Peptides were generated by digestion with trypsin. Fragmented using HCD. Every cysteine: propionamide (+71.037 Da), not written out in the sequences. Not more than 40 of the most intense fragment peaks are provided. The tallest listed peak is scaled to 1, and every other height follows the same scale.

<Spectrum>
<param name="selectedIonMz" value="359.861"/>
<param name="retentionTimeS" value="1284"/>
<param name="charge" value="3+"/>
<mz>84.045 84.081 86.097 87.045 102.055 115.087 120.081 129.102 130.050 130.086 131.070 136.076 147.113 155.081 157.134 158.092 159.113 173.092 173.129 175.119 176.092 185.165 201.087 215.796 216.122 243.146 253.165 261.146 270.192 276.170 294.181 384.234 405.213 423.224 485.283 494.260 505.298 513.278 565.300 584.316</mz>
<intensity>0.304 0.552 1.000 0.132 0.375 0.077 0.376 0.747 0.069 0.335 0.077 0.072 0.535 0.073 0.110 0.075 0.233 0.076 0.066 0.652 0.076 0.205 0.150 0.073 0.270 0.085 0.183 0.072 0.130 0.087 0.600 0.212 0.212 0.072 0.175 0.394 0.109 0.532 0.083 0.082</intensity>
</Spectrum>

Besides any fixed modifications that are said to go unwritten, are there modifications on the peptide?
No modification to report.

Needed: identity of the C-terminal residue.
K, that is, lysine.

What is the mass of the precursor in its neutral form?
1076.561 Da, which is the difference m/z − 1.00728 multiplied by 3.

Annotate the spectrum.
* 84.045 = Imm-E-H2O
* 84.081 = Imm-K-NH3
* 86.097 = Imm-L/I
* 102.055 = Imm-E
* 120.081 = Imm-F
* 129.102 = y1-H2O
* 130.086 = y1-NH3
* 147.113 = y1
* 173.092 = internal EA-CO
* 201.087 = internal EA
* 253.165 = b2-NH3
* 270.192 = b2
* 276.170 = y2-H2O
* 294.181 = y2
* 384.234 = b3
* 405.213 = y3-H2O
* 423.224 = y3
* 485.283 = a4
* 494.260 = y4
* 513.278 = b4
* 565.300 = y5
* 584.316 = b5

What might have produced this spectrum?
LRNEAAEFK [99%]

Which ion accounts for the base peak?
The peak at m/z 86.097 is the ion Imm-L/I, which here means the immonium ion of leucine or isoleucine.